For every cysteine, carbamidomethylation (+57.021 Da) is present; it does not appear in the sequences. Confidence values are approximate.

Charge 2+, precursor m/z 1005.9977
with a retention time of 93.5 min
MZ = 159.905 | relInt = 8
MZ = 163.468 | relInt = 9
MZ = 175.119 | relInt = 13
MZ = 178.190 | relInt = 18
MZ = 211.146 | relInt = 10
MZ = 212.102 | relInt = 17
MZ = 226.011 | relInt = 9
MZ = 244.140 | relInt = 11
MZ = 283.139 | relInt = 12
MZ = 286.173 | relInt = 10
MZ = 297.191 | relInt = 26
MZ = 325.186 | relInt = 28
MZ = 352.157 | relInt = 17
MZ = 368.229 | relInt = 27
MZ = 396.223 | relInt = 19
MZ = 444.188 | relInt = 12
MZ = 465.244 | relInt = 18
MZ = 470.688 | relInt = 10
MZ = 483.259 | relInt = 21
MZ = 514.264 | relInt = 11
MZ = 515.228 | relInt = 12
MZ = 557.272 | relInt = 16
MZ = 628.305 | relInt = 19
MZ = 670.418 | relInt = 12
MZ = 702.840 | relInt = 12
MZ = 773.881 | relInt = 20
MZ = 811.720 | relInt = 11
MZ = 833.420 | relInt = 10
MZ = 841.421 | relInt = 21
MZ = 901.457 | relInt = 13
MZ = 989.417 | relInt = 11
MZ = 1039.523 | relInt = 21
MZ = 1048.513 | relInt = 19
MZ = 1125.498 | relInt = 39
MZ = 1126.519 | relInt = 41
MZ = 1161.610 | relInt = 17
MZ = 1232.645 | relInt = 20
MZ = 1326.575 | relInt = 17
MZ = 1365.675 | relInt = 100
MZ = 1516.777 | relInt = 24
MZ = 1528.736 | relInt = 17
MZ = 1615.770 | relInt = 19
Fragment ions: y8 at 841.421 | y10 at 1039.523 | y14 at 1365.675 | y15 at 1528.736 | y16 at 1615.770 | b4 at 283.139 | b5 at 396.223 | b6 at 483.259 | b15++ at 702.840 | b17++ at 773.881 | b6-H2O at 465.244 | b7-H2O at 628.305 | a5 at 368.229 | internal PGG at 212.102 | internal PGGL at 325.186
First choice: APGGLSYPAASPTPHAAFLAD
ID confidence: very likely
Matched intensity: 47%
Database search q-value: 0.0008
Protein's organism: Homo sapiens
Precursor neutral mass: 2009.981 Da
Cleavage: one end was not made by the enzyme
Order not shown by the fragments: A1-G4, P8-S11, P12-T13, P14-H15, F18-D21

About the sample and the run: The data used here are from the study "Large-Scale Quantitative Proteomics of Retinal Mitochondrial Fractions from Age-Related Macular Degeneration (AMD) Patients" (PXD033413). Sample from Homo sapiens. The sample was digested using trypsin. Recorded on Orbitrap Fusion Lumos.